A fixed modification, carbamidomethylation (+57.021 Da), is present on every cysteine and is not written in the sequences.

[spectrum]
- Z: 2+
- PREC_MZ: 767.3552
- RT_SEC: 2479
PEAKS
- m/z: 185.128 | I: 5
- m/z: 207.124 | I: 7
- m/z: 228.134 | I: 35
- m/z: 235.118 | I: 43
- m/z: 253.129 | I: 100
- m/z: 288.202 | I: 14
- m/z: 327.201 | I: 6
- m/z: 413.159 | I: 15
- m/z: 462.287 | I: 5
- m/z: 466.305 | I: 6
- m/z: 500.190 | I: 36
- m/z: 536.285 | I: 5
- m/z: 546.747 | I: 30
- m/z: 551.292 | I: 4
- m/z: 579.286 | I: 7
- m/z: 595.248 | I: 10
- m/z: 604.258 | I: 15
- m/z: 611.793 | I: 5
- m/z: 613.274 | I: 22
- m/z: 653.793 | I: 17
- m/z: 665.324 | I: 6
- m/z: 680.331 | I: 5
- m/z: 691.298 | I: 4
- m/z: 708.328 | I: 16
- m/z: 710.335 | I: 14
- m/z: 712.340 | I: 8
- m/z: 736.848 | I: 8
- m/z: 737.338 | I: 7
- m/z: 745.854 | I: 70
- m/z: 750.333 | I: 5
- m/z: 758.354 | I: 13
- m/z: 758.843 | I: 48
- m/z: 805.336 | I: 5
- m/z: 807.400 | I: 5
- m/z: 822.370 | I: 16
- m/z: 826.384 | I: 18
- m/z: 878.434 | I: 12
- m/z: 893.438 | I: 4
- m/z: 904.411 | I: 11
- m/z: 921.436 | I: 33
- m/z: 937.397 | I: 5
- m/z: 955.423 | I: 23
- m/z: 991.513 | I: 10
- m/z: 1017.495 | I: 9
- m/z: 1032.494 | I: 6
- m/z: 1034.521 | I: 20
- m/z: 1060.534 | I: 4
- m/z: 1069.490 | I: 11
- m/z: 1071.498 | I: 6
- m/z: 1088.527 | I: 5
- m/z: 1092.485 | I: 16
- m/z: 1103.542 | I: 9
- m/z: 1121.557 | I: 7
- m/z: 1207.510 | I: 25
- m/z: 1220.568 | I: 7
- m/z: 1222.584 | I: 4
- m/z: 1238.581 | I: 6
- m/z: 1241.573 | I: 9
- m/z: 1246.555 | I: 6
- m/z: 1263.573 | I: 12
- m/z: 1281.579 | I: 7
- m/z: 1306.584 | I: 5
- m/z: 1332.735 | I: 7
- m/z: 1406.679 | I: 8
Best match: (carb)-ALVDHENVISCPH (secure, 99%)
Theoretical neutral mass: 1532.7042 Da; Explained intensity: 72%; Protein's organism: Homo sapiens; Order not fixed by the main ion series: P12-H13
Identified fragments: 253.129 = y2 | 758.843 = parent-NH3 2+ | 235.118 = y2-H2O | 500.190 = y4 | 228.134 = b2 | 921.436 = b8 | 546.747 = y9 2+ | 1207.510 = y10 | 955.423 = y8 | 613.274 = y5 | 1034.521 = b9 | 826.384 = y7 | 653.793 = y11 2+ | 822.370 = b7 | 708.328 = b6 | 1092.485 = y9 | 604.258 = y10 2+ | 413.159 = y3 | 710.335 = y12 2+ | 758.354 = parent-H2O 2+ | 1263.573 = b11-H2O | 904.411 = b8-NH3 | 595.248 = y10-H2O 2+ | 1017.495 = b9-NH3 | 1103.542 = b10-H2O | 712.340 = y6 | 1281.579 = b11 | 579.286 = b5 | 1121.557 = b10 | 327.201 = b3 | 1306.584 = y11 | 680.331 = a6 | 551.292 = a5 | 893.438 = a8

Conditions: The sample material stems from Homo sapiens. Sample conditions: strain: BT-474; material: cultured breast cancer cells; extract: full proteome, hydrophilic strong anion exchange fractionation; fraction: 14. Fragmentation = HCD.